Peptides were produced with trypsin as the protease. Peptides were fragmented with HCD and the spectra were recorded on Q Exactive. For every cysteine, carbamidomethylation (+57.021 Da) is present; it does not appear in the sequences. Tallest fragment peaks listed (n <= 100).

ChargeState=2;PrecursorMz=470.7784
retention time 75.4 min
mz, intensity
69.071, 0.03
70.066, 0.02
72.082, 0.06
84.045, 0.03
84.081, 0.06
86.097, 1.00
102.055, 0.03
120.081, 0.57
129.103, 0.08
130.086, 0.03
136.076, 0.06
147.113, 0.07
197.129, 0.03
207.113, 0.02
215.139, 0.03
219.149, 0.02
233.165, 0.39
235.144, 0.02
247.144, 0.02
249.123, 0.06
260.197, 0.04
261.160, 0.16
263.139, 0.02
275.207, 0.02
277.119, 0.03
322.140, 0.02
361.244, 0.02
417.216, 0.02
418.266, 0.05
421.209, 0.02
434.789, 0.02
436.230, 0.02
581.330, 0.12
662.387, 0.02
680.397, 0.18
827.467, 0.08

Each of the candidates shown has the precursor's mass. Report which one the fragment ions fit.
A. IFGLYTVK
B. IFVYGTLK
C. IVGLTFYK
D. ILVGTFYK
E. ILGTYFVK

B, namely IFVYGTLK. The matched b and y ions number 4 for A, 8 for B, 2 for C, 2 for D and 2 for E.

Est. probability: 99%
Fragment annotation: 72.082 is imm. V, 84.081 is imm. K-NH3, 86.097 is imm. L/I, 120.081 is imm. F, 129.103 is y1-H2O, 130.086 is y1-NH3, 136.076 is imm. Y, 147.113 is y1, 197.129 is int. TL-H2O, 215.139 is int. TL, 219.149 is int. FV-CO, 233.165 is a2, 235.144 is int. VY-CO, 247.144 is int. FV, 260.197 is y2, 261.160 is b2, 263.139 is int. VY, 322.140 is int. YGT, 361.244 is y3, 418.266 is y4, 421.209 is int. VYGT, 581.330 is y5, 662.387 is y6-H2O, 680.397 is y6, 827.467 is y7